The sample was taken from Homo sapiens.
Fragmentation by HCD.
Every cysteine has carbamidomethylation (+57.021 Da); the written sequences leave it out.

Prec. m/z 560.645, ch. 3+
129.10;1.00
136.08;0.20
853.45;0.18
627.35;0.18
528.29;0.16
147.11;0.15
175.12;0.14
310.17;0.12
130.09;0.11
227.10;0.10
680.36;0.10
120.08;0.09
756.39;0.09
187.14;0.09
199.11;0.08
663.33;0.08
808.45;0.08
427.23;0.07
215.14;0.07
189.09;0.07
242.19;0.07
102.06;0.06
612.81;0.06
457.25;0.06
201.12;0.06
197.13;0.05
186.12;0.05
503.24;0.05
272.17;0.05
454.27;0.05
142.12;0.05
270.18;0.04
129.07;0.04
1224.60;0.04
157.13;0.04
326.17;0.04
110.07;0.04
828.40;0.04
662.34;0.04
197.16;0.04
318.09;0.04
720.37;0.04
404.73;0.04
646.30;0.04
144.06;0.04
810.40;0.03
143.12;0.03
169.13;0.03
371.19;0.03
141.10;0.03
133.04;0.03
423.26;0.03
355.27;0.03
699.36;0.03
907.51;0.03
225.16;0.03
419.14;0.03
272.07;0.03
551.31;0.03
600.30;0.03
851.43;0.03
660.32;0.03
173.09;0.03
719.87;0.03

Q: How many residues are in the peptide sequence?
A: Length: 14 residues.

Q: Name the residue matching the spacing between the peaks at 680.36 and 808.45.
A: With a residue mass of 128.09, lysine (K) matches the gap of 128.09.

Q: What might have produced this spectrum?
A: LKLTSDDVKEQIYK [99%]

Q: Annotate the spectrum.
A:
102.06 → immonium E
129.10 → y1-H2O
130.09 → y1-NH3
136.08 → immonium Y
147.11 → y1
169.13 → b3-H2O++
225.16 → b2-NH3
242.19 → b2
310.17 → y2
318.09 → internal-SDD
355.27 → b3
371.19 → internal-EQI
404.73 → y6++
419.14 → internal-TSDD
423.26 → y3
454.27 → y7++
551.31 → y4
612.81 → y10++
662.34 → y5-H2O
663.33 → y11++
680.36 → y5
719.87 → y12++
720.37 → y12++ M+1
808.45 → y6
907.51 → y7
1224.60 → y10

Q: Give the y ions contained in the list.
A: y1, y2, y3, y4, y5, y6, y7, y10, y11 and y12.

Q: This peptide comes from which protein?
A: Small ribosomal subunit protein uS15 (RPS13, P62277), residues 26 to 39.

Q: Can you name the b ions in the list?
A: b2 and b3.

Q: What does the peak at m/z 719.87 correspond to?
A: The annotation at m/z 719.87 is y12++, which stands for the last 12 residues (LTSDDVKEQIYK), charge 2+.